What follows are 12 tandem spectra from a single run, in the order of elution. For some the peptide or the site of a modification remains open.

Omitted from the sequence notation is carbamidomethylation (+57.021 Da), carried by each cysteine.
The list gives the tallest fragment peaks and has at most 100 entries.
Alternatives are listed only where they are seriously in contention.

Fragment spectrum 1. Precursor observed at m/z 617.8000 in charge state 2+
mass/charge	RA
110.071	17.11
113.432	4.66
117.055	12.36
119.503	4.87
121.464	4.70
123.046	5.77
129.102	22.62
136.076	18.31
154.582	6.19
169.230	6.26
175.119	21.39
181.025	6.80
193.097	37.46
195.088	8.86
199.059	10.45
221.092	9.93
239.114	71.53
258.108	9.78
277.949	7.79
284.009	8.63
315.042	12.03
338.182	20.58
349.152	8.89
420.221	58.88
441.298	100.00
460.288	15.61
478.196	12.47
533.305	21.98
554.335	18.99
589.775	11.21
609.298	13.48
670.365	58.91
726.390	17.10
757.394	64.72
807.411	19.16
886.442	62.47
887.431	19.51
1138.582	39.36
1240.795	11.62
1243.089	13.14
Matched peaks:
110.071	imm H
136.076	imm Y
175.119	y(1)
193.097	a(2)
221.092	b(2)
258.108	internal QE
338.182	internal SHL
349.152	b(3)
420.221	y(4)
478.196	b(4)
533.305	y(5)
670.365	y(6)
757.394	y(7)
886.442	y(8)
Proposed peptide: GYQESHLSSAR - very likely

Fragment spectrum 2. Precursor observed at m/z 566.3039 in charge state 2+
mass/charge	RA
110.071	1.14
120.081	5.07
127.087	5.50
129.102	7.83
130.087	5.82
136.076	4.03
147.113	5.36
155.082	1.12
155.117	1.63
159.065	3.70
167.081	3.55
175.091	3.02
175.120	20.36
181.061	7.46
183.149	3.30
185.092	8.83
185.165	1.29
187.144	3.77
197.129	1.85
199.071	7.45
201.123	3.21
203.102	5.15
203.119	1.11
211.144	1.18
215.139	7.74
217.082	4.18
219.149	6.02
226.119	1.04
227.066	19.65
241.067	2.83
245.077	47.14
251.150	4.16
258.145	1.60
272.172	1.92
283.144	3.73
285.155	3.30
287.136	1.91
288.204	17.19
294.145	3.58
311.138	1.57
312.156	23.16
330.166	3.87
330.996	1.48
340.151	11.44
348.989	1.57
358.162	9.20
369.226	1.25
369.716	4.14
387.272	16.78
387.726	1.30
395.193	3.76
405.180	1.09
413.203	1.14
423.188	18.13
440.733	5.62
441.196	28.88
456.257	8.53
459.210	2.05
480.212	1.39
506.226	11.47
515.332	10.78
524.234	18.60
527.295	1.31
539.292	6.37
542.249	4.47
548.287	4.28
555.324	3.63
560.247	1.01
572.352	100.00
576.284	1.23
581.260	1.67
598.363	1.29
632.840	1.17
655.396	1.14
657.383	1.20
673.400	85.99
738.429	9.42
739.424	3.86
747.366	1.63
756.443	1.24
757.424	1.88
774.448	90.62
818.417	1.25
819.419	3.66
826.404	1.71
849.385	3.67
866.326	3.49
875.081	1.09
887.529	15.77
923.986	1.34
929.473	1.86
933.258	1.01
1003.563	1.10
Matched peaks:
175.120	y(1)
185.092	internal TT-H2O
187.144	internal IT-CO
197.129	internal IT-H2O
203.102	internal TT
215.139	internal IT
217.082	a(2)
227.066	b(2)-H2O
245.077	b(2)
285.155	internal GQV
287.136	internal TGQ
288.204	y(2)
330.166	a(3)
340.151	b(3)-H2O
358.162	b(3)
387.272	y(3)
387.726	y(7)++
441.196	b(4)-H2O
459.210	b(4)
515.332	y(4)
542.249	b(5)-H2O
555.324	y(5)-NH3
572.352	y(5)
655.396	y(6)-H2O
673.400	y(6)
756.443	y(7)-H2O
757.424	y(7)-NH3
774.448	y(7)
826.404	b(8)-H2O
887.529	y(8)
Proposed peptide: EDITTGQVLR - near certain

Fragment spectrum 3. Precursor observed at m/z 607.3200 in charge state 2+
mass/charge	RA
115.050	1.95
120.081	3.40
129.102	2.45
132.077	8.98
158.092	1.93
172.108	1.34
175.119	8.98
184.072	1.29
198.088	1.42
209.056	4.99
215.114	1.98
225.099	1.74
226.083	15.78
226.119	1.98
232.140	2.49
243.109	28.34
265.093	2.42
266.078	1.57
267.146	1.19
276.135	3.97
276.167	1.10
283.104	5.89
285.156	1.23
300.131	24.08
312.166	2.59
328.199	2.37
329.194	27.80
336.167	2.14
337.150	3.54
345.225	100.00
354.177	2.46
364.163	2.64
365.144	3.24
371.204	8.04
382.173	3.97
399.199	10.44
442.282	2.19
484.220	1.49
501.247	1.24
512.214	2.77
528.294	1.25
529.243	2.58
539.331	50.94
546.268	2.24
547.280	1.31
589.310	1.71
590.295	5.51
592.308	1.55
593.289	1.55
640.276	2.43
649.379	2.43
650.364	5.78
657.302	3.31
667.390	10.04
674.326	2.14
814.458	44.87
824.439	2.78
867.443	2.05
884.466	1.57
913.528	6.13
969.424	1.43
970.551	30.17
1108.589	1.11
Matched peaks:
120.081	imm F
158.092	y(1)-NH3
175.119	y(1)
215.114	a(2)
225.099	b(2)-H2O
226.083	b(2)-NH3
226.119	internal QP
232.140	y(2)
243.109	b(2)
276.135	internal FQ
283.104	b(3)-NH3
285.156	internal QGV
300.131	b(3)
312.166	y(3)-NH3
329.194	y(3)
371.204	a(4)
382.173	b(4)-NH3
399.199	b(4)
442.282	y(4)
529.243	b(5)-NH3
539.331	y(5)
546.268	b(5)
650.364	y(6)-NH3
657.302	b(6)-NH3
667.390	y(6)
674.326	b(6)
814.458	y(7)
867.443	b(8)-NH3
884.466	b(8)
913.528	y(8)
970.551	y(9)
Proposed peptide: NQGVFQPLPGR as its M+1 isotope - very likely

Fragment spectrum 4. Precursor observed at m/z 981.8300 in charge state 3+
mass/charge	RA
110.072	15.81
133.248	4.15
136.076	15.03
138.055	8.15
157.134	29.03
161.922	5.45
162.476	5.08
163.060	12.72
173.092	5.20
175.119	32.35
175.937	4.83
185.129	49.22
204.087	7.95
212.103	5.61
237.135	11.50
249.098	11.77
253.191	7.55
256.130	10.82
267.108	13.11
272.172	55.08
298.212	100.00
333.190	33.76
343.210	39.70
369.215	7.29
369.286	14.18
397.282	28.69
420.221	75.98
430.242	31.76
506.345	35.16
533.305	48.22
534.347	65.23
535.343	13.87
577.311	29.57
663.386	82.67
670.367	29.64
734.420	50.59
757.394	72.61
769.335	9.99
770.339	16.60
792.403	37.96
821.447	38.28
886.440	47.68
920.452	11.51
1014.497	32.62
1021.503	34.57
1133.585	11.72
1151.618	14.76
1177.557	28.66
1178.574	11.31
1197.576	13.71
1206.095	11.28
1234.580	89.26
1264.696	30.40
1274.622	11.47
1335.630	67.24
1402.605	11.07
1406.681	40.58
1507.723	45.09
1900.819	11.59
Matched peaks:
110.072	imm H
136.076	imm Y
157.134	a(2)
173.092	internal TA
175.119	y(1)
185.129	b(2)
237.135	internal VH
249.098	internal HE-H2O
267.108	internal HE
298.212	b(3)
333.190	y(3)
369.286	a(4)
397.282	b(4)
420.221	y(4)
506.345	a(5)
533.305	y(5)
534.347	b(5)
663.386	b(6)
670.367	y(6)
734.420	b(7)
757.394	y(7)
821.447	b(8)
886.440	y(8)
1014.497	y(9)
1133.585	b(12)-H2O
1151.618	b(12)
1177.557	y(10)
1197.576	b(24)-NH3++
1206.095	b(24)++
1234.580	y(11)
1264.696	b(13)
1335.630	y(12)
1406.681	y(13)
1507.723	y(14)
Proposed peptide: AILVHEASGTTAITATATGYQESHLSSAR - near certain

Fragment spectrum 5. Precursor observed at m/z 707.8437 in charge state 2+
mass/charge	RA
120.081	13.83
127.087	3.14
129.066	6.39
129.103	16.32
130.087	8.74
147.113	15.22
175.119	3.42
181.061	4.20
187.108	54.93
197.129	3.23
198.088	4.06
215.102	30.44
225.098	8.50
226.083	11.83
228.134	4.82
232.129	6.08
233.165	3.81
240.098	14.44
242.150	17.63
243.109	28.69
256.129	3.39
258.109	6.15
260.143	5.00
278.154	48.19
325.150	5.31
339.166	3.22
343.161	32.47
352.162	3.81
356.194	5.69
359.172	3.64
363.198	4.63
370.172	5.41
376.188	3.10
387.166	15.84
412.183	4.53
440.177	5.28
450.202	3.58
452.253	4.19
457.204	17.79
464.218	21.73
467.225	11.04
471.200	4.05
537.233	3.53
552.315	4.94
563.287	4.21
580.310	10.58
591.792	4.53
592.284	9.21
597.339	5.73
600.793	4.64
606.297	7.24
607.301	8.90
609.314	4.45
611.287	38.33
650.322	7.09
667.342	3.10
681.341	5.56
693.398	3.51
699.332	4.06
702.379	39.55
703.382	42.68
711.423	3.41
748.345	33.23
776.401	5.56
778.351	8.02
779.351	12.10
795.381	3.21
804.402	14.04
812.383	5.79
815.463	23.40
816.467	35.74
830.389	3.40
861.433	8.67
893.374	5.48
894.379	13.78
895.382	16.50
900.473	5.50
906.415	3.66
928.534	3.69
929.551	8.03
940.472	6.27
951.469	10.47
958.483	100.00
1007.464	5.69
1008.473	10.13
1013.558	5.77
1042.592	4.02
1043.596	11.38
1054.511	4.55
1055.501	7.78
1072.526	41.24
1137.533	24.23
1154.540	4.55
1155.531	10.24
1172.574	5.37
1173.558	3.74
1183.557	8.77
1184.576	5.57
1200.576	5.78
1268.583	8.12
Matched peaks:
120.081	imm F
129.103	y(1)-H2O
130.087	y(1)-NH3
147.113	y(1)
187.108	a(2)
215.102	b(2)
228.134	internal VQ
243.109	internal QN
260.143	y(2)-H2O
278.154	y(2)
325.150	b(3)-H2O
343.161	b(3)
440.177	b(4)-NH3
457.204	b(4)
464.218	y(4)
471.200	internal HFGE
537.233	b(5)-NH3
591.792	y(10)-H2O++
592.284	y(10)-NH3++
600.793	y(10)++
611.287	y(5)
667.342	b(6)
681.341	internal PLHFGE
699.332	p-NH3++
748.345	y(6)
776.401	a(7)
804.402	b(7)
861.433	y(7)
940.472	y(8)-H2O
951.469	b(8)
958.483	y(8)
1054.511	y(9)-H2O
1055.501	y(9)-NH3
1072.526	y(9)
1137.533	b(10)
1183.557	y(10)-NH3
1200.576	y(10)
1268.583	b(11)
Proposed peptide: DVQNPLHFGEMK - near certain

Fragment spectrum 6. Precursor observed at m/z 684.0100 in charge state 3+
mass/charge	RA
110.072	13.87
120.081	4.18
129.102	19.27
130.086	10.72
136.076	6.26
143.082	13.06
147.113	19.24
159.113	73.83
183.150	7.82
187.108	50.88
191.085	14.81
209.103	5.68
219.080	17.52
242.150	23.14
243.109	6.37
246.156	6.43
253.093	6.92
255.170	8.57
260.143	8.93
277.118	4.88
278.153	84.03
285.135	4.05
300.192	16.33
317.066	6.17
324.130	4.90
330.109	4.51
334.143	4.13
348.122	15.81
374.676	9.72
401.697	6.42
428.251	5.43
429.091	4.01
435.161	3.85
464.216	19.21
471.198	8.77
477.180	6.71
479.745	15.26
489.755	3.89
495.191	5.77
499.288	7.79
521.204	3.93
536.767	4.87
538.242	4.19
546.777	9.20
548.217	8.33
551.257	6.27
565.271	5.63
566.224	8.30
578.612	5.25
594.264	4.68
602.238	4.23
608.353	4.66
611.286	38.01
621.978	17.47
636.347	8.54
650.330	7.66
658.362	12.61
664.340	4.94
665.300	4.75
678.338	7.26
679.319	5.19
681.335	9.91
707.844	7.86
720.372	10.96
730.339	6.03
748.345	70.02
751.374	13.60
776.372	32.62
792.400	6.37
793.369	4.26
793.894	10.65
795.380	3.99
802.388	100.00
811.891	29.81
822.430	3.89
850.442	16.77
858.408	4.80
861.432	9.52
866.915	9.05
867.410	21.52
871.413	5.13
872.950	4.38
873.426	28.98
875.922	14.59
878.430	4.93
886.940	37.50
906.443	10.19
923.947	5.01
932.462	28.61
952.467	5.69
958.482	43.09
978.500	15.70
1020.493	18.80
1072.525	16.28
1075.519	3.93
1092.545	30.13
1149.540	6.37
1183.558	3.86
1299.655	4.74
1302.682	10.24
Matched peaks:
110.072	imm H
120.081	imm F
129.102	y(1)-H2O
130.086	y(1)-NH3
147.113	y(1)
159.113	a(2)
187.108	b(2)
209.103	internal AH
242.150	internal IQ
243.109	internal QN
253.093	internal HD
260.143	y(2)-H2O
278.153	y(2)
285.135	internal HF
300.192	b(3)
324.130	internal AHD
374.676	y(6)++
428.251	b(4)
464.216	y(4)
471.198	internal HFGE
479.745	y(8)++
489.755	b(9)++
499.288	b(5)
536.767	y(9)++
546.777	b(10)++
594.264	y(5)-NH3
608.353	a(6)
611.286	y(5)
621.978	y(16)+++
636.347	b(6)
650.330	y(11)++
678.338	p-NH3+++
681.335	internal PLHFGE
707.844	y(12)++
720.372	b(13)++
730.339	y(6)-H2O
748.345	y(6)
751.374	b(7)
776.372	y(13)++
811.891	y(14)++
850.442	b(8)
861.432	y(7)
866.915	y(15)-H2O++
867.410	y(15)-NH3++
875.922	y(15)++
878.430	b(16)-NH3++
886.940	b(16)++
923.947	y(16)-NH3++
932.462	y(16)++
952.467	b(17)++
958.482	y(8)
978.500	b(9)
1072.525	y(9)
1075.519	b(10)-NH3
1092.545	b(10)
1183.558	y(10)-NH3
1299.655	y(11)
1302.682	b(12)
Proposed peptide: SVIQAHDVQNPLHFGEMK - near certain

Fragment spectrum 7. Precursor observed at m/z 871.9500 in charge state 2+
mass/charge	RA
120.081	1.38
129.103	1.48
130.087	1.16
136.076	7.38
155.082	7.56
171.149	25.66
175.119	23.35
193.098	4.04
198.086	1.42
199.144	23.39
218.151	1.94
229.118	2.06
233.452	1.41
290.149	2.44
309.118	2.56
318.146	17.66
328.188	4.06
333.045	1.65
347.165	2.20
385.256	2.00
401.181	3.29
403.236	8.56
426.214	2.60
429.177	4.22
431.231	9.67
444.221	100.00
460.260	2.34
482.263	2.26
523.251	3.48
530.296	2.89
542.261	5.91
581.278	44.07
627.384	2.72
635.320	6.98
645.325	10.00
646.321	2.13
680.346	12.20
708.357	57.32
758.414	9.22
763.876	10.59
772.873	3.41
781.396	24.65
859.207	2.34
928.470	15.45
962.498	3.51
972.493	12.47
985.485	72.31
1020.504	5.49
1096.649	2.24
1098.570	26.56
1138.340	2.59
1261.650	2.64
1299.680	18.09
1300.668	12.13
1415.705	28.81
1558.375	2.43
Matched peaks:
120.081	imm F
136.076	imm Y
155.082	internal PG
171.149	a(2)
175.119	y(1)
199.144	b(2)
229.118	internal VE
290.149	y(2)
318.146	internal PGY
328.188	b(3)
347.165	y(3)
426.214	y(4)-H2O
431.231	internal PGYL
444.221	y(4)
482.263	b(5)
581.278	y(5)
635.320	internal PGYLGF
645.325	b(6)
680.346	y(6)
708.357	y(13)++
758.414	b(7)
763.876	y(14)-H2O++
772.873	y(14)++
781.396	y(7)
928.470	y(8)
962.498	b(9)
985.485	y(9)
1098.570	y(10)
1261.650	y(11)
1299.680	b(12)
1415.705	y(13)
Proposed peptide: VVEPGYLGFTVHPGDR - near certain

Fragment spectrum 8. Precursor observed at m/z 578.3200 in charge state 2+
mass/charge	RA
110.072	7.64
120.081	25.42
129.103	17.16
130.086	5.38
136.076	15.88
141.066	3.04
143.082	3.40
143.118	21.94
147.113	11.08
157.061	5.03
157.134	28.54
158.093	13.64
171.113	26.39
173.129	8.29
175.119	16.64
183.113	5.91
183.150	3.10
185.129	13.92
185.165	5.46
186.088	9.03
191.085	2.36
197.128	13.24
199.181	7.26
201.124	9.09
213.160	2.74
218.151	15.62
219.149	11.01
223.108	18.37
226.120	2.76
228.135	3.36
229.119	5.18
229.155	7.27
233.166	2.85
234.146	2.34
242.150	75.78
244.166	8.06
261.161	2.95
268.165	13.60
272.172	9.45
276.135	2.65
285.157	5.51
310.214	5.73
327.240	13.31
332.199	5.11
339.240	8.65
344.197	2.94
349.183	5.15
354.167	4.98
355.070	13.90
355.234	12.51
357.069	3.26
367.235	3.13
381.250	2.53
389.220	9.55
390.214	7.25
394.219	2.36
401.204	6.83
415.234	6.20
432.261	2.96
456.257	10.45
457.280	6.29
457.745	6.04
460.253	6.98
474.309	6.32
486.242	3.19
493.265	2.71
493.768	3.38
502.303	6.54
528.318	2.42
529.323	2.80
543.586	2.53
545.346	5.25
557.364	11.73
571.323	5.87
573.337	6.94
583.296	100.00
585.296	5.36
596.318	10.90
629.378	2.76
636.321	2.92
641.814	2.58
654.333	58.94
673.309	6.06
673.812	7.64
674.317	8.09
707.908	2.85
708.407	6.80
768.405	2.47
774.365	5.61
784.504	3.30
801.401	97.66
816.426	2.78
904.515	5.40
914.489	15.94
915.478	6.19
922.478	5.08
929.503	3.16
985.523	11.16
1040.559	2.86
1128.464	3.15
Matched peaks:
110.072	imm H
120.081	imm F
143.118	a(2)
157.134	internal LA-CO
158.093	y(1)-NH3
171.113	b(2)
175.119	y(1)
185.129	internal LA
233.166	internal LF-CO
242.150	b(3)
261.161	internal LF
327.240	a(4)
332.199	internal ALF
349.183	y(3)
355.234	b(4)
401.204	y(7)++
457.745	y(8)++
474.309	a(5)
486.242	y(4)
493.265	y(9)++
502.303	b(5)
545.346	a(6)
573.337	b(6)
583.296	y(5)
636.321	y(6)-H2O
654.333	y(6)
801.401	y(7)
914.489	y(8)
985.523	y(9)
Proposed peptide: GLALFAPHSSR - near certain

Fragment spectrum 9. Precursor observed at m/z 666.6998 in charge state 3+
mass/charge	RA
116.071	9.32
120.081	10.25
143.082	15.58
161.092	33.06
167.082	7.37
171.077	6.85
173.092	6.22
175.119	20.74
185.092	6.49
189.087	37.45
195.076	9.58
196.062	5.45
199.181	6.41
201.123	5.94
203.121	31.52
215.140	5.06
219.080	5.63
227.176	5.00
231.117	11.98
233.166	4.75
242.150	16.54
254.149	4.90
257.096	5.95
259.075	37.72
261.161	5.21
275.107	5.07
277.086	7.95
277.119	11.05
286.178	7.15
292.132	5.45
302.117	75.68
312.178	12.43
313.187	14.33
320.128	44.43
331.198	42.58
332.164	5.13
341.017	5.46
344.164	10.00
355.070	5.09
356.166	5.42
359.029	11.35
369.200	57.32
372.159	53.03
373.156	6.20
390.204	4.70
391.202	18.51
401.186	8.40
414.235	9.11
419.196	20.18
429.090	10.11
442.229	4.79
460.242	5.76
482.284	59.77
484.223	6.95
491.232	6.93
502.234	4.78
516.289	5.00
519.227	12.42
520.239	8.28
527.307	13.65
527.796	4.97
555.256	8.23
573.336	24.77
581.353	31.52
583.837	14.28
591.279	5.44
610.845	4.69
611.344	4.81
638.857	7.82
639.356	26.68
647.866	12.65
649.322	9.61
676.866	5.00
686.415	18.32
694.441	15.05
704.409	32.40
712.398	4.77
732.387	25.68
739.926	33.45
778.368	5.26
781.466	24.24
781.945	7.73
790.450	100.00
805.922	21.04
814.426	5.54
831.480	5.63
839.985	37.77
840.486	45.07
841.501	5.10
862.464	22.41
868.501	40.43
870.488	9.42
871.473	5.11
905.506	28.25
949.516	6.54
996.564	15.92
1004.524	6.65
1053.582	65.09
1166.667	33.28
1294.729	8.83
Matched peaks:
161.092	a(2)
171.077	b(2)-H2O
173.092	internal TA
175.119	y(1)
189.087	b(2)
201.123	internal VT
203.121	internal MV-CO
219.080	internal SM
231.117	internal MV
242.150	internal LQ
286.178	internal TAL
292.132	a(3)
302.117	b(3)-H2O
312.178	y(2)
313.187	internal ALQ
320.128	b(3)
332.164	internal MVT
369.200	y(3)
391.202	a(4)
401.186	b(4)-H2O
414.235	internal TALQ
419.196	b(4)
482.284	y(4)
502.234	b(5)-H2O
520.239	b(5)
581.353	y(5)
583.837	y(11)++
591.279	b(6)
638.857	y(12)-H2O++
639.356	y(12)-NH3++
647.866	y(12)++
694.441	y(6)
704.409	y(13)++
739.926	y(14)++
781.466	y(7)
781.945	y(15)-NH3++
790.450	y(15)++
839.985	y(16)++
840.486	y(16)++ isotope
868.501	y(8)
905.506	y(17)++
996.564	y(9)
1053.582	y(10)
1166.667	y(11)
1294.729	y(12)
Proposed peptide: TSMVTALQLGQSSLVLGHR - near certain

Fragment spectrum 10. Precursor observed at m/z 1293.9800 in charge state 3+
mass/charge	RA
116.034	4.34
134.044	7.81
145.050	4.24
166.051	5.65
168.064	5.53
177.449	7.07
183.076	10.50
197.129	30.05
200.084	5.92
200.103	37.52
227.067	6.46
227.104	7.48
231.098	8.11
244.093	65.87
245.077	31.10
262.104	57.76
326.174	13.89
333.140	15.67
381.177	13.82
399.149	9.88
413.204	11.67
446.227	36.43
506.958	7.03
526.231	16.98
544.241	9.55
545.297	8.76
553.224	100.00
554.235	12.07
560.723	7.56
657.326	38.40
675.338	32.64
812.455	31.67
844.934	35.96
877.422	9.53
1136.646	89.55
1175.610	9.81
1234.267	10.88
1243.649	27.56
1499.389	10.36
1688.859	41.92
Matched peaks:
116.034	y(1)-H2O
134.044	y(1)
197.129	b(2)-H2O
200.103	internal AQ
227.104	internal PE
231.098	internal TE
244.093	y(2)-H2O
245.077	y(2)-NH3
262.104	y(2)
326.174	b(3)-H2O
333.140	y(3)
381.177	internal PGPE
399.149	internal PEGD
446.227	y(4)
545.297	y(5)
553.224	internal PGPEGD
657.326	b(6)-H2O
675.338	b(6)
812.455	y(8)
844.934	y(17)++
1136.646	y(11)
1688.859	y(17)
Proposed peptide: ITELSMPSDQYELQLQNSIPGPEGDPARPVAVLAQD as its M+1 isotope - likely; ITELSMPSDQYELQLQN[Deamidated]SIPGPEGDPARPVAVLAQD - long shot

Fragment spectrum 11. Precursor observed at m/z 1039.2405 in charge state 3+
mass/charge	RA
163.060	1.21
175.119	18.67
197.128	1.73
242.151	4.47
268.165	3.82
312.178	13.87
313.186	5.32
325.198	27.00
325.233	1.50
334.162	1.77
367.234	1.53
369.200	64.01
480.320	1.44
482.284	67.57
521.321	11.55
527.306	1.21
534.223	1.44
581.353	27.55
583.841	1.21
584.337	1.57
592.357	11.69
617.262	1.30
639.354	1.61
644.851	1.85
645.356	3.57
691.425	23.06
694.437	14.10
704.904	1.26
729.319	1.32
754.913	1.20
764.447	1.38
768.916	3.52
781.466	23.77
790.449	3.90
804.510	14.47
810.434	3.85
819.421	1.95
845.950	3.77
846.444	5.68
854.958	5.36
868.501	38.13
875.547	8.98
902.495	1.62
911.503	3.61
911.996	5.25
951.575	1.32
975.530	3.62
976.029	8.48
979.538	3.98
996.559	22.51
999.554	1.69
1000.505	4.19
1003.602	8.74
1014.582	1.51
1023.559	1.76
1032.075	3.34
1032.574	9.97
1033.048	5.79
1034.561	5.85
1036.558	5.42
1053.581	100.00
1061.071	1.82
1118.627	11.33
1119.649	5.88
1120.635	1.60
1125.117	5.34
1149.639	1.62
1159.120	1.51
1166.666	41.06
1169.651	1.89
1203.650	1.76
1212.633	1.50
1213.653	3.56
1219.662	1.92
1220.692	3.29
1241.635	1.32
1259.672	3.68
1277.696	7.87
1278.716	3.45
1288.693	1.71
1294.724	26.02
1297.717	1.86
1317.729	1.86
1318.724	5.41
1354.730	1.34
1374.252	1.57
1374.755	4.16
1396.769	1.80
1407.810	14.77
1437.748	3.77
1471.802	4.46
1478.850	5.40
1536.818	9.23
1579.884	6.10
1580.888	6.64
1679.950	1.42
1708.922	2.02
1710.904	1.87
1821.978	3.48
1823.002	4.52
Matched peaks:
175.119	y(1)
197.128	internal PV
242.151	internal LQ
268.165	internal PVA
312.178	y(2)
313.186	internal LAQ
325.198	b(3)
367.234	internal PVAV
369.200	y(3)
480.320	internal PVAVL
482.284	y(4)
521.321	b(5)
581.353	y(5)
583.841	y(11)++
584.337	y(11)++ isotope
592.357	b(6)
639.354	y(12)-NH3++
644.851	b(13)-H2O++
691.425	b(7)
694.437	y(6)
764.447	y(7)-NH3
768.916	b(15)++
781.466	y(7)
790.449	y(15)++
804.510	b(8)
810.434	b(16)-H2O++
845.950	b(17)-H2O++
846.444	b(17)-NH3++
854.958	b(17)++
868.501	y(8)
875.547	b(9)
902.495	b(18)-H2O++
911.503	b(18)++
911.996	b(18)++ isotope
975.530	b(19)++
979.538	y(9)-NH3
996.559	y(9)
999.554	y(19)++
1003.602	b(10)
1023.559	b(20)-NH3++
1032.075	b(20)++
1036.558	y(10)-NH3
1053.581	y(10)
1118.627	b(11)
1149.639	y(11)-NH3
1159.120	b(23)-H2O++
1166.666	y(11)
1259.672	b(25)-NH3++
1277.696	y(12)-NH3
1288.693	b(13)-H2O
1294.724	y(12)
1317.729	b(26)++
1374.252	b(27)++
1374.755	b(27)++ isotope
1407.810	y(13)
1437.748	b(14)
1478.850	y(14)
1536.818	b(15)
1579.884	y(15)
1580.888	y(15) isotope
1708.922	b(17)
1821.978	b(18)
Proposed peptide: PARPVAVLAQDTSMVTALQLGQSSLVLGHR - near certain

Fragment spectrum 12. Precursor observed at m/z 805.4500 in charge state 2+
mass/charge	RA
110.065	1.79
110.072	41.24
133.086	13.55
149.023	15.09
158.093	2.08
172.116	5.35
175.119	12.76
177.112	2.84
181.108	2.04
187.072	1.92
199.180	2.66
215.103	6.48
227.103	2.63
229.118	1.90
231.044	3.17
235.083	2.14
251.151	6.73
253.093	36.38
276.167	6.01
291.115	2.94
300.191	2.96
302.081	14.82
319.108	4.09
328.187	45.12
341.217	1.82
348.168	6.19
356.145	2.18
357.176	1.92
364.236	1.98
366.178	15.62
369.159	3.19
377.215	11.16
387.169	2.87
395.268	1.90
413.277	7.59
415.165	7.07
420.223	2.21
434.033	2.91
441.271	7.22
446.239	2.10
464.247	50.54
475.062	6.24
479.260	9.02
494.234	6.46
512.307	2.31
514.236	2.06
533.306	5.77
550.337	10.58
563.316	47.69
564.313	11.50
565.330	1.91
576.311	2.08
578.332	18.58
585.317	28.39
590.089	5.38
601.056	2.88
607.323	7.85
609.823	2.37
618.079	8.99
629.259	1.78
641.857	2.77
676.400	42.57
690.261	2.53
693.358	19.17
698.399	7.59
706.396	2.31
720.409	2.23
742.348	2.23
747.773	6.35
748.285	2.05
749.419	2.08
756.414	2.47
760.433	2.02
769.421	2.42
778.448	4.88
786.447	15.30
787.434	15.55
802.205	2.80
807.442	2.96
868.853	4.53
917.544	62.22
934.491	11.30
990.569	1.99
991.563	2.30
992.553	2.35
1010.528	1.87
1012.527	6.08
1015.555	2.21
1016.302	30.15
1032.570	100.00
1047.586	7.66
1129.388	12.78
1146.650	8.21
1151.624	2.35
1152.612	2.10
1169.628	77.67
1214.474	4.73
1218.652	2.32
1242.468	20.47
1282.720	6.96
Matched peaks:
110.072	imm H
158.093	y(1)-NH3
175.119	y(1)
215.103	b(2)
229.118	internal DL
251.151	internal IH
253.093	internal HD
276.167	y(2)
300.191	a(3)
328.187	b(3)
341.217	internal QIV
357.176	internal DIQ
364.236	internal LIH
366.178	internal IHD
377.215	y(3)
413.277	a(4)
441.271	b(4)
446.239	y(4)-H2O
464.247	y(4)
479.260	internal DLIH
494.234	internal HDIQ
550.337	a(5)
563.316	y(5)
576.311	y(10)-H2O++
578.332	b(5)
585.317	y(10)++
641.857	y(11)++
676.400	y(6)
693.358	b(6)
698.399	y(12)++
786.447	y(7)-H2O
787.434	y(7)-NH3
917.544	y(8)
1032.570	y(9)
1047.586	b(9)
1146.650	b(10)
1151.624	y(10)-H2O
1152.612	y(10)-NH3
1169.628	y(10)
1282.720	y(11)
Proposed peptide: VDLIHDIQIVSTTR - near certain

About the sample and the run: Biological source: Homo sapiens. Fragmentation was done with HCD.